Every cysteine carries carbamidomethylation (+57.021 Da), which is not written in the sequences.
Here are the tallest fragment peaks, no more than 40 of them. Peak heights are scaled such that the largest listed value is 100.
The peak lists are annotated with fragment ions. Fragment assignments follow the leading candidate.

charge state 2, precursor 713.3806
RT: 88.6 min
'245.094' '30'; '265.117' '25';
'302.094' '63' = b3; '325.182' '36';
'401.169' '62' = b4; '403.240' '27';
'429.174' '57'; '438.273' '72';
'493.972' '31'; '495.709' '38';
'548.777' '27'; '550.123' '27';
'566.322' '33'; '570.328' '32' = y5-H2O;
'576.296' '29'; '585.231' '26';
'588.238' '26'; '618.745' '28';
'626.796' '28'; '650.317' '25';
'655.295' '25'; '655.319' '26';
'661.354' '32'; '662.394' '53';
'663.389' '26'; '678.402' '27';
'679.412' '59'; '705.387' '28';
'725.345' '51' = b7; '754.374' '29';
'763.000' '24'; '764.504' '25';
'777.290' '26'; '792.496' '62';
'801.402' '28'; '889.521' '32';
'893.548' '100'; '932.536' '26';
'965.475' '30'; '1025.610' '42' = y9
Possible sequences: {"DDAVPNLIQLITN": "50%", "another sequence or form": "50%"}
Neutral mass: 1424.747 Da

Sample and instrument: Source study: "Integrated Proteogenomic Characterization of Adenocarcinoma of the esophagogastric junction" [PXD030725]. Organism of origin: Homo sapiens. The digest was prepared with trypsin. Mass spectrometer used: autoflex.